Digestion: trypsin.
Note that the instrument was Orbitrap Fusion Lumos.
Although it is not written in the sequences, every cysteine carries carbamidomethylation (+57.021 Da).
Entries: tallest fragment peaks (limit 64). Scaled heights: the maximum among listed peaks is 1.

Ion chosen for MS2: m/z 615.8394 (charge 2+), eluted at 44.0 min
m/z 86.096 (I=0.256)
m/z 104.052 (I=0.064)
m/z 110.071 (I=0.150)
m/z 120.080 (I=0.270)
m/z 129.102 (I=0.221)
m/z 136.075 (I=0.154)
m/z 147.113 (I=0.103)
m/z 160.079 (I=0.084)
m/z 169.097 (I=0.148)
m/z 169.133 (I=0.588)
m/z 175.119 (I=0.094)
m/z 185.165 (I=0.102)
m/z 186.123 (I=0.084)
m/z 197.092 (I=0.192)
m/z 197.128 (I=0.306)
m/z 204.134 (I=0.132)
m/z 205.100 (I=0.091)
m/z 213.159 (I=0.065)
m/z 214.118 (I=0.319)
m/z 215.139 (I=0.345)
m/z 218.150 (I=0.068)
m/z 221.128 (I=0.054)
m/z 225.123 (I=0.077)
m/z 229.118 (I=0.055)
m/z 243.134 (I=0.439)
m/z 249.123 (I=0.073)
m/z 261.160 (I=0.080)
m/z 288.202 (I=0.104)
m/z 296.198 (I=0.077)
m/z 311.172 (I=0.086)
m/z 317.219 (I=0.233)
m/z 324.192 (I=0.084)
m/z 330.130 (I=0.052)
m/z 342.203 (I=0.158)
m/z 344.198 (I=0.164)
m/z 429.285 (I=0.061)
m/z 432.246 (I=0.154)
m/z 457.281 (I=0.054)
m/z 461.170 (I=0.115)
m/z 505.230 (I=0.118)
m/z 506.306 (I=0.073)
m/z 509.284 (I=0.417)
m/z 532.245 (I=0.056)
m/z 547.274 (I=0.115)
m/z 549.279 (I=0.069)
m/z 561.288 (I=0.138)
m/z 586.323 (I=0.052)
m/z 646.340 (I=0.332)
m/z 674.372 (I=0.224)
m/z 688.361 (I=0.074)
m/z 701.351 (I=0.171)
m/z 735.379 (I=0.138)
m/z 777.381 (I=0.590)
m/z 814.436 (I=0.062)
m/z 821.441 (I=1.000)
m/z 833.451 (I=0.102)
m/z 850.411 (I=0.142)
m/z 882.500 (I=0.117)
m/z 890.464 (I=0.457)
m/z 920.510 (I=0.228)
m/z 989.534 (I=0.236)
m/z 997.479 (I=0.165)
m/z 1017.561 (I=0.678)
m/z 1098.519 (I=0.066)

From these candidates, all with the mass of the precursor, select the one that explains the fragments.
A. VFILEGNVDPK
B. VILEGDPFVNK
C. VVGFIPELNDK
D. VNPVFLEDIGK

Best fit: D

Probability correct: 0.99
Peak identities:
* 821.441 = y7+
* 1017.561 = y9+
* 509.284 = y9++
* 214.118 = b2+
* 120.080 = F immonium
* 86.096 = L/I immonium
* 317.219 = y3+
* 920.510 = y8+
* 674.372 = y6+
* 129.102 = y1-H2O+
* 197.092 = b2-NH3+
* 701.351 = int PVFLED
* 344.198 = int PVF
* 432.246 = y4+
* 561.288 = y5+
* 204.134 = y2+
* 505.230 = int FLED
* 147.113 = y1+
* 311.172 = b3+
* 186.123 = a2+
* 457.281 = int PVFL
Probably mixed in: ELVIMVDDVAK [z=2] - y2+ 218.150, b2+ 243.134, b3+ 342.203, y5+ 547.274, b5+ 586.323, y6+ 646.340, y7+ 777.381, y8+ 890.464, y9+ 989.534